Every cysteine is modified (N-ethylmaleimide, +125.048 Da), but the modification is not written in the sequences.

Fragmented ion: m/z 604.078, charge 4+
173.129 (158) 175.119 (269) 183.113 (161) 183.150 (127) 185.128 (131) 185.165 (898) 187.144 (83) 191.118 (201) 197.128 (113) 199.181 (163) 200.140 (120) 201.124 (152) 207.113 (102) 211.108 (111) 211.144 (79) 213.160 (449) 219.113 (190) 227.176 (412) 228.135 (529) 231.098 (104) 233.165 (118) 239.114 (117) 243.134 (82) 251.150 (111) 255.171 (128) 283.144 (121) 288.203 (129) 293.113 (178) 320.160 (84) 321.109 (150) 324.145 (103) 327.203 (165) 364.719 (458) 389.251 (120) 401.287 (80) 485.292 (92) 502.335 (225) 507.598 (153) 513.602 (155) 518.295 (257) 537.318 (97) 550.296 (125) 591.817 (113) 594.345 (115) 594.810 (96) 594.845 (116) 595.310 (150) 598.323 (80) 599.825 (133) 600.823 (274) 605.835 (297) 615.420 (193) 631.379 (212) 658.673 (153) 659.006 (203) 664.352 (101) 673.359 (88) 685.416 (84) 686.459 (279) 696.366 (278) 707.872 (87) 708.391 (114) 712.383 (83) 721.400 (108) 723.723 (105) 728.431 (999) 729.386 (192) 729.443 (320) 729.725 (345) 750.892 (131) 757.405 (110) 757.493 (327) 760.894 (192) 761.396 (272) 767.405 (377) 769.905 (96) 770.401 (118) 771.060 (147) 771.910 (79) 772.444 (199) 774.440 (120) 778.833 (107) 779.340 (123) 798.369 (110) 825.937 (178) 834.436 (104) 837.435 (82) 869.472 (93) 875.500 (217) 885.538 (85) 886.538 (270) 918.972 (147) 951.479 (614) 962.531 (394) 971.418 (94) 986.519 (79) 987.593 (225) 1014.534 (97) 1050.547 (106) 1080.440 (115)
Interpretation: LNVLHWHVVDTHSFPLEITR (99%)
Explained intensity: 40% | Backbone bonds with an ion: 17 of 19 | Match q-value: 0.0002 | Protein: beta-N-acetylhexosaminidase (Hexo2, Q9W3C4) | Organism: Drosophila melanogaster | Order not shown by the fragments: V9-D10, I18-T19
Annotation: y1 (175.119); y3 (389.251); y4 (518.295); y5 (631.379); y6 (728.431); y6++ (364.719); y7 (875.500); y8 (962.531); y9++ (550.296); y10++ (600.823); y12++ (707.872); y13++ (757.405); y14++ (825.937); y15++ (918.972); y16+++ (658.673); y17+++ (696.366); y18+++ (729.386); y19+++ (767.405); b2 (228.135); b3 (327.203); b13++ (769.905); b13+++ (513.602); y10-H2O++ (591.817); b2-NH3 (211.108); b10-H2O++ (598.323); b13-H2O++ (760.894); a2 (200.140); parent-NH3++++ (599.825); y16+++ iso1 (659.006); y18+++ iso1 (729.725); b13-H2O++ iso1 (761.396); b13++ iso1 (770.401)

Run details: The sample under study is from Drosophila melanogaster. Recorded for this sample: strain: S2R+; material: cells; silac mix: Hakai knockdown (heavy) vs lacZ control knockdown (light), forward. Proteolysis was carried out with trypsin. Data were collected with HCD fragmentation on Q Exactive Plus.